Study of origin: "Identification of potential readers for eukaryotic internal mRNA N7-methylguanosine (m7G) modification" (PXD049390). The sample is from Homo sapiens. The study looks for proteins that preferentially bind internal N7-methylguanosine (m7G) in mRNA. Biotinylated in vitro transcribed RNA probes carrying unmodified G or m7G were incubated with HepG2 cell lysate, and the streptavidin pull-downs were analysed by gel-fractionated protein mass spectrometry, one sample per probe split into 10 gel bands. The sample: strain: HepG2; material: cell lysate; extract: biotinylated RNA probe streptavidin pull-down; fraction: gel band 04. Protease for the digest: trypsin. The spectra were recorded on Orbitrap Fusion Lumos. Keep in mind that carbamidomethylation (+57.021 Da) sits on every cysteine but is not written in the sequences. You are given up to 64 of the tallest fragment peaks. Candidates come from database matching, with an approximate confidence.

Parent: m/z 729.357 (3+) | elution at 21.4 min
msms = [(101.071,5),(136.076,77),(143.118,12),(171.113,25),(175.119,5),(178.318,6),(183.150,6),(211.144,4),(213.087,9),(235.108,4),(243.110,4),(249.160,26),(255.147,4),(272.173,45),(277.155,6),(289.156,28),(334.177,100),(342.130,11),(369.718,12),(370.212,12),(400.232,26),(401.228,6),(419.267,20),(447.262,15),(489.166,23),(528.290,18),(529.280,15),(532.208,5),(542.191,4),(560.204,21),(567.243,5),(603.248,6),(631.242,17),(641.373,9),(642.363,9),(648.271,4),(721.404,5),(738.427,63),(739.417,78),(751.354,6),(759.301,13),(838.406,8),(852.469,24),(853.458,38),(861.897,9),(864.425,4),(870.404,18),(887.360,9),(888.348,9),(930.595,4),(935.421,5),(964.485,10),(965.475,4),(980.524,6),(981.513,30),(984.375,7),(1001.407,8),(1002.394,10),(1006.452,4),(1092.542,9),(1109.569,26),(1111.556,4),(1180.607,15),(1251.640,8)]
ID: VAYIPDEM[Oxidation]AAQQN[Deamidated]PLQQPR [favoured, 80%]; alternatively VAYIPDEM[Oxidation]AAQQ[Deamidated]NPLQQPR [outside chance, 15%]
Observed mass: 2185.049 Da
Labelled peaks (first sequence):
immonium Q: 101.071
immonium Y: 136.076
a2: 143.118
b2: 171.113
y1: 175.119
internal IP-28: 183.150
internal IP: 211.144
internal PD: 213.087
internal AY: 235.108
internal YI-28: 249.160
y2-17: 255.147
y2: 272.173
internal YI: 277.155
b3: 334.177
internal PDE: 342.130
y6^2: 369.718
internal LQQ: 370.212
y3: 400.232
a4: 419.267
b4: 447.262
internal PDEM[Oxidation]: 489.166
y4: 528.290
internal PDEM[Oxidation]A: 560.204
internal PDEM[Oxidation]AA: 631.242
y5: 641.373
y6-17: 721.404
y6: 738.427
y15-64^2: 838.406
y7: 853.458
y15-17^2: 861.897
y15^2: 870.404
b8: 935.421
y8-17: 964.485
y8: 981.513
b9: 1006.452
y9-17: 1092.542
y9: 1109.569
y10: 1180.607
y11: 1251.640